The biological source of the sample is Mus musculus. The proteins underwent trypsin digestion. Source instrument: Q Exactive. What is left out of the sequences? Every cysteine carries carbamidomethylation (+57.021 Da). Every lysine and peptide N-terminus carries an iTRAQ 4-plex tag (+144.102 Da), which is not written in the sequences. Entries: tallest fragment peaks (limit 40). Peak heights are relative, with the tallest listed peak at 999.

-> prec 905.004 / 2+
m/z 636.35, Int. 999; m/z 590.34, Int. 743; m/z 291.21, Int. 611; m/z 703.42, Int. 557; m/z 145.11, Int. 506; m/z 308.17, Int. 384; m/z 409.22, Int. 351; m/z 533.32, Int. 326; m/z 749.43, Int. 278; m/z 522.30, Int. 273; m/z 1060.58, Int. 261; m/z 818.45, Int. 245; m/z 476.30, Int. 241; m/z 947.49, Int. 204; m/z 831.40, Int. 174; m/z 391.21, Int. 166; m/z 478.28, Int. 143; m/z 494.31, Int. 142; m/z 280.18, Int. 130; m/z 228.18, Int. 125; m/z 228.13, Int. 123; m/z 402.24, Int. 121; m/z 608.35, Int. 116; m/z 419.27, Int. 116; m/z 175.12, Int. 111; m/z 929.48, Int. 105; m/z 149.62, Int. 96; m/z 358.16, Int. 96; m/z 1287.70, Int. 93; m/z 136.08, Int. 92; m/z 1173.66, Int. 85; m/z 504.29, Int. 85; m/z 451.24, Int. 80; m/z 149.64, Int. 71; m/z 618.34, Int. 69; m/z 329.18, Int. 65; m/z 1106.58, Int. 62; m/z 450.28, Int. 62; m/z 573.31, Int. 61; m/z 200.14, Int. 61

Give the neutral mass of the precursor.
1807.993 Da, obtained as 2 × (m/z − 1.00728).

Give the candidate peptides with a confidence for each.
YTLNILEDIGGGQK
Reliability: high

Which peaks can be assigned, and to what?
291.21: y1
419.27: y2
476.30: y3
533.32: y4
590.34: y5
703.42: y6
818.45: y7
947.49: y8
1060.58: y9
1173.66: y10
1287.70: y11
308.17: b1
409.22: b2
522.30: b3
636.35: b4
749.43: b5
1106.58: b8
402.24: y2-17
573.31: y5-17
929.48: y8-18
391.21: b2-18
504.29: b3-18
618.34: b4-18
280.18: a1
494.31: a3
608.35: a4
200.14: int(LN-28)
228.13: int(LN)
329.18: int(TLN)
358.16: int(LED)
136.08: Y immonium
145.11: tag ion

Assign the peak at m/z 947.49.
The m/z 947.49 peak is y8, meaning the last 8 residues (EDIGGGQK), charge 1+.

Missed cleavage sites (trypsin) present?
None.

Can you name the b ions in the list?
b1, b2, b3, b4, b5 and b8.

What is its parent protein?
Plastin-2 (Lcp1, Q61233), residues 502 to 515.